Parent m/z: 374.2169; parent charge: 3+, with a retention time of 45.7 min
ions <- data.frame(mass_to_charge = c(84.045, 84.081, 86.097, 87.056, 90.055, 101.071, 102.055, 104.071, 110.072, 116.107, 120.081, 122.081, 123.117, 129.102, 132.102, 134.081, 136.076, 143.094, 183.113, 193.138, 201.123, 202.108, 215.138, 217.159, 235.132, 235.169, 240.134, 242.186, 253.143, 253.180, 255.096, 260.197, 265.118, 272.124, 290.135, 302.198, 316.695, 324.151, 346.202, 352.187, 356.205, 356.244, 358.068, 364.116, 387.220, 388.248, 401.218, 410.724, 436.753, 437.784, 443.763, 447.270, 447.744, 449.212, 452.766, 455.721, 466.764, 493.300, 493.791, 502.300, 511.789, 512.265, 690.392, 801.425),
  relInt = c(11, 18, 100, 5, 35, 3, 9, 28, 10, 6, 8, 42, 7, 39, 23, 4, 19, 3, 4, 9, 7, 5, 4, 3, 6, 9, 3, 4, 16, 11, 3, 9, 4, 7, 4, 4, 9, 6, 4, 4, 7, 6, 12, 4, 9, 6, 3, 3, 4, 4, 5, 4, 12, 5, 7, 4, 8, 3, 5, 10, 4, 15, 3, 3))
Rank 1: YERKLIEVA [0.95]
Modifications: none
Precursor error: +0.1 ppm
Backbone bonds with an ion: 4 of 8
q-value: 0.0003
Organism: Homo sapiens
Measured neutral mass: 1119.629 Da
Residues the ladder does not order: Y1-R3, K4-L5, I6-E7
Explained peaks: 90.055 (y1), 449.212 (b3), 690.392 (b5), 466.764 (b7++), 265.118 (a2), 84.045 (Imm-E-H2O), 84.081 (Imm-K-NH3), 86.097 (Imm-L/I), 102.055 (Imm-E), 136.076 (Imm-Y)

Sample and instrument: The analysed material came from Homo sapiens. Digestion protocol: none (no protease). The fragmentation method was HCD, and the measurements were made on Q Exactive.